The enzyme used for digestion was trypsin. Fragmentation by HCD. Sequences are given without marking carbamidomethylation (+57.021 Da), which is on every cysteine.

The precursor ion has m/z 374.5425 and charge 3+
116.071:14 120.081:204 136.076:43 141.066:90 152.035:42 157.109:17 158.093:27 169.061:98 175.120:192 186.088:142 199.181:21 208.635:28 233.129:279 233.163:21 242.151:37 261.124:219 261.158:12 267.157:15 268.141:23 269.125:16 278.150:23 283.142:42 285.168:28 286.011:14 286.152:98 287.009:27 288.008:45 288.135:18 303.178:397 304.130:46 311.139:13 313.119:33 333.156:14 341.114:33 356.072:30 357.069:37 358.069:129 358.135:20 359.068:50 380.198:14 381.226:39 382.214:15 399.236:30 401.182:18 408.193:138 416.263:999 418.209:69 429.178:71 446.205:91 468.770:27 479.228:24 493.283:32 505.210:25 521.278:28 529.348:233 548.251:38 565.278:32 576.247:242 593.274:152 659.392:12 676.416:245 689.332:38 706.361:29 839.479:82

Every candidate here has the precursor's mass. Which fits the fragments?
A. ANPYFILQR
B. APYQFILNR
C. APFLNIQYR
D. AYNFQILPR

A fits best. The b and y ion matches total 13 for A, 1 for B, 1 for C and 1 for D.

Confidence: very high
Ions assigned: 120.081 [immonium F] | 136.076 [immonium Y] | 157.109 [y1-H2O] | 158.093 [a2] | 169.061 [b2-NH3] | 175.120 [y1] | 186.088 [b2] | 208.635 [y3++] | 233.129 [int(PY-CO)] | 242.151 [int(LQ)] | 261.124 [int(PY)] | 261.158 [int(FI)] | 283.142 [b3] | 285.168 [y2-H2O] | 286.152 [y2-NH3] | 303.178 [y2] | 311.139 [int(YF)] | 399.236 [y3-NH3] | 408.193 [int(PYF)] | 416.263 [y3] | 418.209 [a4] | 429.178 [b4-NH3] | 446.205 [b4] | 468.770 [y7++] | 521.278 [int(PYFI)] | 529.348 [y4] | 565.278 [a5] | 576.247 [b5-NH3] | 593.274 [b5] | 659.392 [y5-NH3] | 676.416 [y5] | 689.332 [b6-NH3] | 706.361 [b6] | 839.479 [y6]